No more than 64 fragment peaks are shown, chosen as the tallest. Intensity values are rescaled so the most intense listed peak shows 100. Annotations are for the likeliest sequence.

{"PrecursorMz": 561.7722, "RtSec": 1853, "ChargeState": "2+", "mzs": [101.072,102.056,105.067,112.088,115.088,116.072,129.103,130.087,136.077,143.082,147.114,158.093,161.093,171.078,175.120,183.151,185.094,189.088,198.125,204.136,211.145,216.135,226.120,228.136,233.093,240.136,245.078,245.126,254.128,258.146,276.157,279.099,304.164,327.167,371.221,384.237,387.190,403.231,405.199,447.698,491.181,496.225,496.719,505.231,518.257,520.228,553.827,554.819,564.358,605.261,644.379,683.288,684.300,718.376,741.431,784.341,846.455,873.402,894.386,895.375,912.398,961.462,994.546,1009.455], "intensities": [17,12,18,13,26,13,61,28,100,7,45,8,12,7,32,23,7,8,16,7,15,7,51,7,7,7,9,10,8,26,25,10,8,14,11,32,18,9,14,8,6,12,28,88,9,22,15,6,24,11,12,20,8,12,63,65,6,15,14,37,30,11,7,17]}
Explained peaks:
m/z 147.114: y1 +K
m/z 276.157: y2 +E
m/z 405.199: y3 +E
m/z 520.228: y4 +D
m/z 683.288: y5 +Y
m/z 784.341: y6 +T
m/z 912.398: y7 +Q
m/z 1009.455: y8 +P
m/z 505.231: y8^2+
m/z 211.145: b2 +LP
m/z 129.103: y1-18
m/z 130.087: y1-17
m/z 258.146: y2-18
m/z 387.190: y3-18
m/z 894.386: y7-18
m/z 895.375: y7-17
m/z 447.698: y7-18^2+
m/z 496.225: y8-18^2+
m/z 496.719: y8-17^2+
m/z 183.151: a2
m/z 198.125: int(PQ-28)
m/z 226.120: int(PQ)
m/z 245.078: int(DE)
m/z 279.099: int(YD)
m/z 327.167: int(PQT)
m/z 605.261: int(PQTYD)
m/z 101.072: imm. Q
m/z 102.056: imm. E
m/z 136.077: imm. Y
Best match: LPQTYDEEK
Chance of being right: 0.99
Close rivals: none in contention
Modified residues: none | Theoretical neutral mass: 1121.5241 Da | Mass error: +5.1 ppm | Bonds covered: 8 of 8 | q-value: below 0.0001 | Source protein: Elongation factor G, mitochondrial (MEF1, Q5AL45) | Location: 39-47 | Precursor neutral mass: 1121.530 Da

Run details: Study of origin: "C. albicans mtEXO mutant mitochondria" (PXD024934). Organism(s): Candida albicans. Conditions of this sample: material: isolated mitochondria; extract: FASP trypsin digest. The digesting enzyme was trypsin. These are HCD spectra acquired on LTQ Orbitrap Elite.